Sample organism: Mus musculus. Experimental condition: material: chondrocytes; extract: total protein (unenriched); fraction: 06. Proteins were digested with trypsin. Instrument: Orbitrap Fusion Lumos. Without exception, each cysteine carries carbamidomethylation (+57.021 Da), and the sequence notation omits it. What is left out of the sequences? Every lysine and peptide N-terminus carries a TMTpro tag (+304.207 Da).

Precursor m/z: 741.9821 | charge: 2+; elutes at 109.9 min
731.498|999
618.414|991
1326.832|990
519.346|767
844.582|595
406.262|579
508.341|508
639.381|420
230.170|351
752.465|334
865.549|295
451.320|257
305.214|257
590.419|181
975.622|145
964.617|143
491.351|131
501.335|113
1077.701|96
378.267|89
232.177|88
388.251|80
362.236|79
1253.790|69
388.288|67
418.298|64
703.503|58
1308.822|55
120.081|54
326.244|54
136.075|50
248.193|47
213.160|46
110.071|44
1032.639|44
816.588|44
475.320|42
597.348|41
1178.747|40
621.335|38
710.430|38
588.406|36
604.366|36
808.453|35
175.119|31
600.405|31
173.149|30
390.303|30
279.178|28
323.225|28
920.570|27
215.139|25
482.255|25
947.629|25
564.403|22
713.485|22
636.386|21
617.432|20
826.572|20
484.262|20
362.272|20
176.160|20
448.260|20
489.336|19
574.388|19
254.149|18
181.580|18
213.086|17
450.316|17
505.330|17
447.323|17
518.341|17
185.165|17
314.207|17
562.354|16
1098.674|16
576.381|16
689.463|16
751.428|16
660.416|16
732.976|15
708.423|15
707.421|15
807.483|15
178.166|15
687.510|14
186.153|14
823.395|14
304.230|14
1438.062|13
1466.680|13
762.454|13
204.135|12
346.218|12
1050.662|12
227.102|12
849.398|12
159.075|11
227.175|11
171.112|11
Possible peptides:
1. TLVLLMGK, probability 0.99
Modified residues: only the fixed ones
Chemical formula: C56[13C]14H125N11[15N]4O16S
Error: -0.3 ppm
Explained intensity: 69%
Taxon: Mus musculus
Annotation: {"185.165": "int. LV-CO", "213.160": "int. LV", "227.175": "int. LL", "305.214": "whole tag", "326.244": "int. LVL", "378.267": "a1", "406.262": "b1", "451.320": "y1", "491.351": "a2", "501.335": "b2-H2O", "508.341": "y2", "519.346": "b2", "590.419": "a3", "600.405": "b3-H2O", "618.414": "b3", "639.381": "y3", "703.503": "a4", "713.485": "b4-H2O", "731.498": "b4", "732.976": "precursor-H2O++", "752.465": "y4", "816.588": "a5", "826.572": "b5-H2O", "844.582": "b5", "865.549": "y5", "947.629": "a6", "964.617": "y6", "975.622": "b6", "1032.639": "b7", "1077.701": "y7"}